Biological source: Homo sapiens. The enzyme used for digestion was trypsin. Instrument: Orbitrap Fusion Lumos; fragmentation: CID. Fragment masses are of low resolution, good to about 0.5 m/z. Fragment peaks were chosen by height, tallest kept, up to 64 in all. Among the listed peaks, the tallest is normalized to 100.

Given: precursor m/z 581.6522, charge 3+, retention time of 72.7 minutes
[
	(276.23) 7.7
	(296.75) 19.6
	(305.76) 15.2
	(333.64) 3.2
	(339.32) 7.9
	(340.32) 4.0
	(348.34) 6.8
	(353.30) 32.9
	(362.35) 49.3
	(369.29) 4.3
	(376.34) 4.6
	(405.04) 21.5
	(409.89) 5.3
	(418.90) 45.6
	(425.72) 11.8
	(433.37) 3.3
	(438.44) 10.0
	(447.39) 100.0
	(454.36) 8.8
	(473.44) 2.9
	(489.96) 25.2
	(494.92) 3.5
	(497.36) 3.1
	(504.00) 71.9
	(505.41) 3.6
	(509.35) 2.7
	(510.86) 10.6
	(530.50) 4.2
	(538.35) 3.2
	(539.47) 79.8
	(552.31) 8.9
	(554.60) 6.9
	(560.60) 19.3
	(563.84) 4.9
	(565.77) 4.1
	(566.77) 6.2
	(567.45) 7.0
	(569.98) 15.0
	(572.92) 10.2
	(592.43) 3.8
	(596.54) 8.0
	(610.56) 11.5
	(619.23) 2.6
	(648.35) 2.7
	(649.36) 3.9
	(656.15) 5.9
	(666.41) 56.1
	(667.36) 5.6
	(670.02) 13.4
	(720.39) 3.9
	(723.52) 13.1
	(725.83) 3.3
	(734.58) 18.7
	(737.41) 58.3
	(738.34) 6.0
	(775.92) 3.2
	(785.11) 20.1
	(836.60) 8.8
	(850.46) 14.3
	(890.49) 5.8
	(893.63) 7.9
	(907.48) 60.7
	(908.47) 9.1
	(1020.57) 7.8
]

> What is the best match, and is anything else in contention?
(+229.16)-AHATLLGLANM(+15.99)ETR
ID confidence: secure

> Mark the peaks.
y2 = 276.23, b4 2+ = 305.76, b5 2+ = 362.35, y6 2+ = 369.29, b6 2+ = 418.90, y7 2+ = 425.72, b2 or b7-H2O 2+ = 438.44, b7 2+ = 447.39, y8 2+ = 454.36, b8 2+ = 504.00, b3 = 509.35, y9 2+ = 510.86, b9 2+ = 539.47, y4 = 552.31, y10 2+ = 567.45, b4-H2O = 592.43, b10 2+ = 596.54, b4 = 610.56, y5-H2O = 648.35, y5-NH3 = 649.36, y5 = 666.41, y5 iso1 = 667.36, b11 2+ = 670.02, y6-NH3 = 720.39, b5 = 723.52, b12 2+ = 734.58, y6 = 737.41, y6 iso1 = 738.34, b13 2+ = 785.11, b6 = 836.60, y7 = 850.46, y8-NH3 = 890.49, b7 = 893.63, y8 = 907.48, y8 iso1 = 908.47, y9 = 1020.57

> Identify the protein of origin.
Nuclear pore complex protein Nup133 (NUP133, Q8WUM0), residues 949 to 962.

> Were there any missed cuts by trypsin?
It has none.

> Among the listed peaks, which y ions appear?
y2, y4, y5, y6, y7, y8, y9 and y10.